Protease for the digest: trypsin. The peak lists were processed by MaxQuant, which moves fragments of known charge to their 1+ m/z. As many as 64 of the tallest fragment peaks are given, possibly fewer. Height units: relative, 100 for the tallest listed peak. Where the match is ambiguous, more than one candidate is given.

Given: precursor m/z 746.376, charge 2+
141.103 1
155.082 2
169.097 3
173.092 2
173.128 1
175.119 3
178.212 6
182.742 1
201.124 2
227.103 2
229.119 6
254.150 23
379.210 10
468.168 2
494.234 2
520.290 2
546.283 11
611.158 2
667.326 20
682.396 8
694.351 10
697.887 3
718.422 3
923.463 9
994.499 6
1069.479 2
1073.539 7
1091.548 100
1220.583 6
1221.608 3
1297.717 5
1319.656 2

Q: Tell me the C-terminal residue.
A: Arginine, symbol R.

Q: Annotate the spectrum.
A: y1 (175.119); y3 (379.210); y4 (494.234); y6 (694.351); y8 (923.463); y9 (994.499); y10 (1091.548); y10^2 (546.283); y11 (1220.583); y12 (1319.656); b2 (173.092); y10-18 (1073.539); b2-18 (155.082); b3-18 (254.150); int. PA-28 (141.103); int. PA (169.097); int. TV-28 (173.128); int. TV (201.124); int. EP (227.103); int. VE (229.119)

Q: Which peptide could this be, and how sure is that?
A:
  ATVEPATQTVDFGR, 99%

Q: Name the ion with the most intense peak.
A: Peak m/z 1091.548 -> y10: the last 10 residues (PATQTVDFGR), charge 1+.

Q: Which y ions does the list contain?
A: y1, y3, y4, y6, y8, y9, y10, y11 and y12.

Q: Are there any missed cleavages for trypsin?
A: Zero missed sites.

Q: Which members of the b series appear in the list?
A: b2.